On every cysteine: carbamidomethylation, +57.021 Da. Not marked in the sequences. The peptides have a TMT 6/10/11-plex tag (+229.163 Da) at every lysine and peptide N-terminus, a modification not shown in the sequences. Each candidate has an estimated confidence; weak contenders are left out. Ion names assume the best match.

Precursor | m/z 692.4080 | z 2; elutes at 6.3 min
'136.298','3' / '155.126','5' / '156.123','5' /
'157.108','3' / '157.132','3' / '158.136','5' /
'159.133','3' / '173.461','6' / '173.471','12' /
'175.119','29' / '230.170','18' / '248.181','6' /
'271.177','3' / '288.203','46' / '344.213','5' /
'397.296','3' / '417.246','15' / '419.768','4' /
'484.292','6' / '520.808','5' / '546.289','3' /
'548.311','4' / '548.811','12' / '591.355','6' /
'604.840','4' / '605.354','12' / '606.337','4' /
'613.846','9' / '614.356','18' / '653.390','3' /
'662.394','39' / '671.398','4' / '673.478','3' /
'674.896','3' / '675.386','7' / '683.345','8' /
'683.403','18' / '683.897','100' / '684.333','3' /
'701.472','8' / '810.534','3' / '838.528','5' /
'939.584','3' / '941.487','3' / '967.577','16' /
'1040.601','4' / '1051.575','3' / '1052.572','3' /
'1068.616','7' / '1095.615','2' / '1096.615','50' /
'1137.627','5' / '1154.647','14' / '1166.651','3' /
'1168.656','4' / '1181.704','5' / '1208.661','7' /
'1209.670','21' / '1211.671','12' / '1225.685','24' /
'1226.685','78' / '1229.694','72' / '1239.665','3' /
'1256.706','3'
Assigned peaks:
- 175.119: y1
- 288.203: y2
- 417.246: y3
- 546.289: y4
- 683.345: y5
- 1040.601: y6
- 520.808: y6++
- 344.213: b1
- 701.472: b2
- 838.528: b3
- 967.577: b4
- 484.292: b4++
- 1096.615: b5
- 548.811: b5++
- 605.354: b6++
- 157.108: y1-H2O
- 271.177: y2-NH3
- 673.478: a2
- 810.534: a3
- 1068.616: a5
- 683.403: p-H2O++
- 683.897: p-NH3++
- 230.170: intact tag
Call: NKHEELR
Reliability: 99%
Runners-up: none
Modifications: only the fixed ones; Precursor error: -1.5 ppm; Cleavages seen: 6 of 6; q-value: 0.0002; From protein: Nuclease-like protein (CTHT_0061690, G0SFD8); Location: 550-556; Taxon: Chaetomium thermophilum; Residues whose order the peaks leave open: none

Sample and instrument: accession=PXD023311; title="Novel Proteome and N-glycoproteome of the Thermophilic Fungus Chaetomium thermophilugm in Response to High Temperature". Sampled organism(s): Thermochaetoides thermophila. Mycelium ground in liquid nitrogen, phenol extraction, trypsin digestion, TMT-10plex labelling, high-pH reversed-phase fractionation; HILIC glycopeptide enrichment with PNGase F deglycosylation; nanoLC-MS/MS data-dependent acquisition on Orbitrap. The sample: strain: CGMCC 3.17990; material: mycelium; medium: CCM medium; time: 3 days growth; temperature: 30, 50 and 55 °C mixed in one TMT set; fraction: 15. Protease: trypsin. The instrument in this experiment was Q Exactive Plus; ions were fragmented by HCD.